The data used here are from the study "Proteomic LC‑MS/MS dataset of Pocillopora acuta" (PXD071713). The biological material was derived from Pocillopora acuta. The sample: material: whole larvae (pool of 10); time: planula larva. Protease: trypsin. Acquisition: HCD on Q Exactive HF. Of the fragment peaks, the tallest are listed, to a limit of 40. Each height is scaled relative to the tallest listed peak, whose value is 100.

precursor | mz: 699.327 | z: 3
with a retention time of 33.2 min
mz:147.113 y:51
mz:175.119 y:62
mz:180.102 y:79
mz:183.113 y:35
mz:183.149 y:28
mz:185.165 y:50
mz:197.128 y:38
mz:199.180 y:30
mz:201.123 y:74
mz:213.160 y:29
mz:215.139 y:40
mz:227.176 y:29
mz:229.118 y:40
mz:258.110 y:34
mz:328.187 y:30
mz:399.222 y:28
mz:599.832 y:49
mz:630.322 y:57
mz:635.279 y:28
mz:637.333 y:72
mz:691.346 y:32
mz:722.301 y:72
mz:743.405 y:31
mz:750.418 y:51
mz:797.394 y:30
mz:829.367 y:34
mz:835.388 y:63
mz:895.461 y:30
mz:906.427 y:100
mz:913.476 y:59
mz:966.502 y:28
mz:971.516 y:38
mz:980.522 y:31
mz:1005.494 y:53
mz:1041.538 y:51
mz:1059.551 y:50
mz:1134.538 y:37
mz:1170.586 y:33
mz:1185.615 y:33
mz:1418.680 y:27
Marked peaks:
mz,ion
175.119,y1 +R
635.279,y4 +C[Carbamidomethyl]HY
722.301,y5 +S
835.388,y6 +L
906.427,y7 +A
1005.494,y8 +V
1134.538,y9 +E
1418.680,y13
197.128,b2-CH4SO
399.222,internal GLEV
Top hit: IM[Oxidation]GSC[Carbamidomethyl]LGGGLEVALSC[Carbamidomethyl]HYR
Certainty: 90%
Not ruled out: none
Modified residues: oxidation on M2, carbamidomethylation on C5 and carbamidomethylation on C16
Elemental formula: C87H142N26O28S3
Calculated monoisotopic mass: 2094.9649 Da
Bonds covered: 8 of 18
Observed mass: 2094.959 Da